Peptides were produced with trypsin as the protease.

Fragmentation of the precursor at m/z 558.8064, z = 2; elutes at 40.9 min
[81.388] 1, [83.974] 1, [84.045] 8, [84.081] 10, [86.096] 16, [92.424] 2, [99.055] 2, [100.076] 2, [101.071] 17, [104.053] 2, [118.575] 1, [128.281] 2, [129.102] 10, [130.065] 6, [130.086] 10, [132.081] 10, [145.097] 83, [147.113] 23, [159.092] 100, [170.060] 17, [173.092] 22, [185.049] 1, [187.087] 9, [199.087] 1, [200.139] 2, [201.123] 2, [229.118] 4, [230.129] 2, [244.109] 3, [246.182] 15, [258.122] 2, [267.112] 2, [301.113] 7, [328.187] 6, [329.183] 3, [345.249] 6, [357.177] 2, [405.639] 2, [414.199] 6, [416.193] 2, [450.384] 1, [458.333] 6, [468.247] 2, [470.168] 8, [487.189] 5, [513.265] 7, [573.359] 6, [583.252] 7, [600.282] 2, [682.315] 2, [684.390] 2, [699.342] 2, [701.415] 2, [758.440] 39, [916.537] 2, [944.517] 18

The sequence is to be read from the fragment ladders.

The precursor sits at m/z 558.8064 with charge 2+, so the neutral mass is 1115.598 Da.

Reading the y ions from the C-terminus, with water plus a proton (19.018) as the start:
y1 147.113: +128.095 = K
y2 246.182: +99.069 = V
y3 345.249: +99.067 = V
y4 458.333: +113.084 = L/I
y5 573.359: +115.026 = D
y6 701.415: +128.056 = Q
y7 758.440: +57.025 = G
y8 944.517: +186.077 = W
MH+ exceeds the last y ion by 172.09, corresponding to a gap (could be A + T, in either order)

The b series goes from the N-terminus, and its starting value is a proton (1.007):
b2 173.092: +172.085 = a gap (could be A + T, in either order)
b4 416.193: +243.101 = a gap (could be D + Q, or E + N, or G + W, in either order)

Putting the steps together: <172.085>WGQDLVVK. This is not a full sequence. L = Leu or Ile.

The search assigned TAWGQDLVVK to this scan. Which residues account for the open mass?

TA weighs 172.085, for the gap of 172.085.
The whole peptide comes to 1115.598 Da, against 1115.598 measured.

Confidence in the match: high, 99%
Explained peaks: 84.045: Imm-Q-NH3 | 84.081: Imm-K-NH3 | 86.096: Imm-L/I | 101.071: Imm-Q | 129.102: y1-H2O | 130.086: y1-NH3 | 145.097: a2 | 147.113: y1 | 159.092: Imm-W | 173.092: b2 | 201.123: internal-DL-CO | 229.118: internal-DL | 230.129: internal-AW-CO | 244.109: internal-WG | 246.182: y2 | 258.122: internal-AW | 301.113: internal-GQD | 328.187: internal-DLV | 345.249: y3 | 357.177: internal-QDL | 414.199: internal-GQDL | 416.193: b4 | 458.333: y4 | 487.189: internal-WGQD | 573.359: y5 | 684.390: y6-NH3 | 701.415: y6 | 758.440: y7 | 944.517: y8